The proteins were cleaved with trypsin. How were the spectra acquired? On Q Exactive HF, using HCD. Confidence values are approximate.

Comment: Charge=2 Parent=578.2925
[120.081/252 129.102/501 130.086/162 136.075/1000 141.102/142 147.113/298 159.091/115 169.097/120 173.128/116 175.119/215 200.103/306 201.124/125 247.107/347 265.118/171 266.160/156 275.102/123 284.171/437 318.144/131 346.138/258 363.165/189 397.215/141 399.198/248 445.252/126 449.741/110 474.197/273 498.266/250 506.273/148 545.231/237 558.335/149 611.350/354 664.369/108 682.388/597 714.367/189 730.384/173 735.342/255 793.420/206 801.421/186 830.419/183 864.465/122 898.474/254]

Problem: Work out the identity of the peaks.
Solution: {"y_1-H2O": 129.102, "y_1-NH3": 130.086, "Imm-Y": 136.075, "y_1": 147.113, "int(AQ)": 200.103, "a_2": 247.107, "y_2-H2O": 266.160, "b_2": 275.102, "y_2": 284.171, "a_3": 318.144, "b_3": 346.138, "int(YAQ)": 363.165, "y_7-NH3++": 397.215, "y_3": 399.198, "b_4": 474.197, "y_4": 498.266, "b_5": 545.231, "y_5": 611.350, "y_6-H2O": 664.369, "y_6": 682.388, "y_7-NH3": 793.420}

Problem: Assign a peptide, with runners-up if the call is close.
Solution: [-17.0265]-QYAQALVDHK
Match probability: 99%